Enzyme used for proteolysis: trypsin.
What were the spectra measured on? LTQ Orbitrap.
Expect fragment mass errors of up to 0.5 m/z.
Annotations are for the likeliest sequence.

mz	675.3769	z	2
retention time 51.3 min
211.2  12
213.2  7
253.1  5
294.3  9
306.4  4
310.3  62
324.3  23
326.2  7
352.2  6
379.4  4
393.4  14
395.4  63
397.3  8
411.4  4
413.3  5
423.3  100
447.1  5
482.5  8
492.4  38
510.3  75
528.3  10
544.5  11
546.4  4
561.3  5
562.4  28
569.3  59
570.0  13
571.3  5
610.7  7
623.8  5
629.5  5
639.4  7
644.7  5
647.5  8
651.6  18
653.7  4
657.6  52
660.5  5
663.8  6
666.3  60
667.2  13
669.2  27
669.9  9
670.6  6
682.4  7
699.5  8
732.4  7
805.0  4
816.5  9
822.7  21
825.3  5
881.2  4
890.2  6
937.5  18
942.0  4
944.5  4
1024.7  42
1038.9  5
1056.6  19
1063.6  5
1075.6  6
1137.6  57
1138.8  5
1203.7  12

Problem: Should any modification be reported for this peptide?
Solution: No, nothing to report.

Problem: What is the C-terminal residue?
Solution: Residue: lysine (K).

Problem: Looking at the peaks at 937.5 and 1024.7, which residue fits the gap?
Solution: The residue matching the gap of 87.2 is serine (S), residue mass 87.0.

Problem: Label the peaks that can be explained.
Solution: 213.2 is b(2), 294.3 is y(2), 326.2 is b(3), 395.4 is b(4)-H2O, 413.3 is b(4), 510.3 is b(5)-H2O, 528.3 is b(5), 569.3 is y(10)²⁺, 651.6 is y(5), 666.3 is precursor-H2O²⁺, 682.4 is b(7)-NH3, 699.5 is b(7), 822.7 is y(7), 937.5 is y(8), 1024.7 is y(9), 1056.6 is b(10), 1137.6 is y(10), 1138.8 is y(10)+i, 1203.7 is b(11)

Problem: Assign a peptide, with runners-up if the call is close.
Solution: LVISDGNPFLFK (confident)

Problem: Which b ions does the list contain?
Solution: b2, b3, b4, b5, b7, b10 and b11.